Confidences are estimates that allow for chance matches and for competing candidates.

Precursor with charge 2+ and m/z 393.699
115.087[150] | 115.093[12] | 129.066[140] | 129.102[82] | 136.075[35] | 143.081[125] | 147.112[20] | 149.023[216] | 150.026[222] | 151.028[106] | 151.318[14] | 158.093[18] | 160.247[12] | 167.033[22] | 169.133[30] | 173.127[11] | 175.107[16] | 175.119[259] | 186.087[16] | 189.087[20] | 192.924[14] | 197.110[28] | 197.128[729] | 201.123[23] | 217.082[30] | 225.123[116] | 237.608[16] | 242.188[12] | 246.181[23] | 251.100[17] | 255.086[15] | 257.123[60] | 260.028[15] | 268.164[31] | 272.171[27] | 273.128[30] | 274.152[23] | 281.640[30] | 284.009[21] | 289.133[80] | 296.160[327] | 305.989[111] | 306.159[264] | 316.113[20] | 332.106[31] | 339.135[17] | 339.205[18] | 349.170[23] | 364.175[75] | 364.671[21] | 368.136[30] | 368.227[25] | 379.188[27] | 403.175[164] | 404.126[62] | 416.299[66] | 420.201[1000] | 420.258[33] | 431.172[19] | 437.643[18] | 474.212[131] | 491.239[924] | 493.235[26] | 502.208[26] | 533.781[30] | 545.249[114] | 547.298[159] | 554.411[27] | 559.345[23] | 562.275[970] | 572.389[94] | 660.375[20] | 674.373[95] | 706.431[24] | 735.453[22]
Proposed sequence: (pyro)-QIAANMR (prob. 0.99)
PTMs: cyclisation to pyroglutamate on the N-terminus | Formula: C32H55N11O10S | Calculated mass: 785.3854 Da | Share of listed intensity explained: 70% | Bond coverage: 5 of 6 | Source protein: ATP-dependent RNA helicase DHX8 (DHX8, Q14562) | Position in protein: 520-526 | Taxon: Homo sapiens | Observed mass: 785.383 Da | Stretches of unproven order: Q1-I2
Assigned peaks: {"internal AA-CO": 115.087, "internal AA": 143.081, "y1-NH3": 158.093, "y1": 175.119, "internal AN": 186.087, "a2": 197.128, "b2": 225.123, "y4-NH3 2+": 237.608, "internal AAN": 257.123, "a3": 268.164, "y5-NH3 2+": 273.128, "y5 2+": 281.640, "y2-NH3": 289.133, "b3": 296.160, "y2": 306.159, "y3-NH3": 403.175, "y3": 420.201, "y4-NH3": 474.212, "y4": 491.239, "y5-NH3": 545.249, "y5": 562.275}

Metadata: The specimen is from Homo sapiens. The digesting enzyme was trypsin. Fragmentation | HCD.